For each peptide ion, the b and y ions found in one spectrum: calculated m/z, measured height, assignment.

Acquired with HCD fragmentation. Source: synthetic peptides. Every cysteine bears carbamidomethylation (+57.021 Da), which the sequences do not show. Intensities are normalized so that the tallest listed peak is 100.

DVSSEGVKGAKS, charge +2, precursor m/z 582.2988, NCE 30
[
215.103:77 "b(2)"
234.145:8 "y(2)"
302.135:19 "b(3)"
362.203:12 "y(4)"
431.735:11 "y(9) 2+"
475.251:98 "y(10) 2+"
490.298:17 "y(5)"
524.785:11 "y(11) 2+"
646.388:35 "y(7)"
775.431:17 "y(8)"
862.463:32 "y(9)"
930.453:15 "b(10)"
949.495:100 "y(10)"
]

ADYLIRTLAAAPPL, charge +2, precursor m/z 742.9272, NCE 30
[
229.155:27 "y(2)"
326.207:100 "y(3)"
350.135:2 "b(3)"
397.245:3 "y(4)"
509.290:2 "b(9) 2+"
544.809:2 "b(10) 2+"
732.404:1 "b(6)"
946.536:2 "b(8)"
1017.573:4 "b(9)"
1088.610:10 "b(10)"
1159.647:51 "b(11)"
]

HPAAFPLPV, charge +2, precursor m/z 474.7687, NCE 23
[
215.139:100 "y(2)"
235.119:5 "b(2)"
311.161:7 "b(6) 2+"
367.703:1 "b(7) 2+"
377.193:1 "b(4)"
524.262:11 "b(5)"
621.314:2 "b(6)"
734.398:65 "b(7)"
]